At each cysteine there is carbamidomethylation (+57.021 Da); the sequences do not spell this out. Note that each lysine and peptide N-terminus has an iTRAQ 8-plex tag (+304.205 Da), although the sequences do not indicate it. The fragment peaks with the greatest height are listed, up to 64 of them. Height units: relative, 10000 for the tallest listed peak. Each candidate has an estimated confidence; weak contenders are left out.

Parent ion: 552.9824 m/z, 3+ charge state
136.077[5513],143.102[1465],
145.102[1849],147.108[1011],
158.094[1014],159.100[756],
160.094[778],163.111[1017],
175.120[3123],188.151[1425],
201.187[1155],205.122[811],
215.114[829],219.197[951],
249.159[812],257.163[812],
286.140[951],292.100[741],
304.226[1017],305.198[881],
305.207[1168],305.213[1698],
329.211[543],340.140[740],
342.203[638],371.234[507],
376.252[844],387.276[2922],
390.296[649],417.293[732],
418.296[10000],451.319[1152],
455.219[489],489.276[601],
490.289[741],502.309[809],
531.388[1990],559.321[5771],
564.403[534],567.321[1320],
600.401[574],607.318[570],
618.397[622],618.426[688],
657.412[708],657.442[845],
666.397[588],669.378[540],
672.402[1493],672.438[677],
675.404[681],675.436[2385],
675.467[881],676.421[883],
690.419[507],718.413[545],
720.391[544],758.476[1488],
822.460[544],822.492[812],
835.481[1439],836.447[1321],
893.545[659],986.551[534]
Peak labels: {"immonium Y": 136.08, "y1-17": 158.09, "y1": 175.12, "y2-17": 257.16, "int(LGD)": 286.14, "intact tag": 305.21, "y3": 387.28, "a1": 390.30, "b1": 418.30, "b2": 531.39, "y5": 559.32, "b3-18": 600.40, "b4-18": 657.41, "y6": 672.40, "b4": 675.44, "b5-64": 758.48, "b5": 822.46, "y7": 835.48}
Assignment: LISGM(ox)YLGDIVR
Chance of being right: 65%
Alternative assignments: IISGM(ox)YLGDIVR (confidence 35%)
Leucine and isoleucine cannot be told apart here.

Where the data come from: The sample is from Arachis hypogaea. Sample details: run type: fraction series; material: shell; extract: high-pH reversed-phase peptide fraction; itraq channels: mixed treatment conditions. The protease used was trypsin. The spectra were recorded on TripleTOF 5600.